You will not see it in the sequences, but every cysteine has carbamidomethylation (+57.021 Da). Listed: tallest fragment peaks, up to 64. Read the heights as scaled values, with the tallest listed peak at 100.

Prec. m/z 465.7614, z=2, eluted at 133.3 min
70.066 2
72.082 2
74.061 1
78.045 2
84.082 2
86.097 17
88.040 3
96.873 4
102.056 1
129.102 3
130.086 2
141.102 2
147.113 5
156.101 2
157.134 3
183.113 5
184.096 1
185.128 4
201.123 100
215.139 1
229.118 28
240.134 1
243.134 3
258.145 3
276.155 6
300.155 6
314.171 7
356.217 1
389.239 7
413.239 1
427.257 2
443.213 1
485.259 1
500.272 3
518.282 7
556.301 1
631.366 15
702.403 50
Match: DLALELEK, moderate; alternatively DIALELEK, very low
I/L variants: identical fragment masses.
Precursor neutral mass: 929.508 Da
Ions assigned, taking the likeliest candidate: 147.113 (y1) | 276.155 (y2) | 389.239 (y3) | 518.282 (y4) | 631.366 (y5) | 702.403 (y6) | 229.118 (b2) | 300.155 (b3) | 413.239 (b4) | 129.102 (y1-H2O) | 130.086 (y1-NH3) | 258.145 (y2-H2O) | 500.272 (y4-H2O) | 88.040 (a1) | 201.123 (a2) | 157.134 (internal LA-CO) | 185.128 (internal LA) | 215.139 (internal LE-CO) | 243.134 (internal LE) | 314.171 (internal ALE) | 356.217 (internal LEL) | 427.257 (internal LALE) | 485.259 (internal LELE) | 84.082 (imm K-NH3) | 86.097 (imm L/I) | 102.056 (imm E)

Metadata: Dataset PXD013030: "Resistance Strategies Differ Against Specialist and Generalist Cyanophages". Sample details: organism: Synechococcus; treatment: cyanophage infection. The peptides come from proteins digested with trypsin. MS/MS on Q Exactive, fragmentation by HCD.